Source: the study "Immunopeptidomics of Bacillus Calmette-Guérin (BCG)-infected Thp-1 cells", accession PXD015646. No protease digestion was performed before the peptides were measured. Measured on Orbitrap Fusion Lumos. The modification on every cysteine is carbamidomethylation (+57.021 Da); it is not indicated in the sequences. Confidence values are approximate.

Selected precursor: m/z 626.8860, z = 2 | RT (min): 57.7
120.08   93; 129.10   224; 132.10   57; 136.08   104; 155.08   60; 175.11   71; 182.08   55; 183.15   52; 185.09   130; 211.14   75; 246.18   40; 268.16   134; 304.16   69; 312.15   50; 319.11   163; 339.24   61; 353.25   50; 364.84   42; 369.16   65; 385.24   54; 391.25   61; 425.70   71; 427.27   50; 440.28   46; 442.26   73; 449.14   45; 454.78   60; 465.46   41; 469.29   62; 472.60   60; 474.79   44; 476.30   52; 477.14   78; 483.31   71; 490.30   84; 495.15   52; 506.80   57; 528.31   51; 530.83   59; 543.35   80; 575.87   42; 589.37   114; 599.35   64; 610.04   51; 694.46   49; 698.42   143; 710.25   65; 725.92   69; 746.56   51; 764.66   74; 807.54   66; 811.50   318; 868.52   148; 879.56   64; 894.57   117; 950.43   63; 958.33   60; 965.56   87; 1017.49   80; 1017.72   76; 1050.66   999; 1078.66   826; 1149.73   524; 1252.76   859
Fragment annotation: 175.11 y2, 385.24 y4, 442.26 y5, 185.09 b2, 528.31 b5, 599.35 b6, 698.42 b7, 811.50 b8, 868.52 b9, 1078.66 b11, 589.37 b12(2+), 1050.66 y11-H2O, 530.83 b11-H2O(2+), 1252.76 p, 155.08 int(GP), 183.15 int(PL-CO), 211.14 int(PL), 268.16 int(LGP)
Proposed sequence: [Acetyl]-AASKKAVLGPLVG, probability 99%
Chemical formula: C57H101N15O16
Error: +1.9 ppm
Bonds covered: 8 of 12
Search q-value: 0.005
Observed mass: 1251.757 Da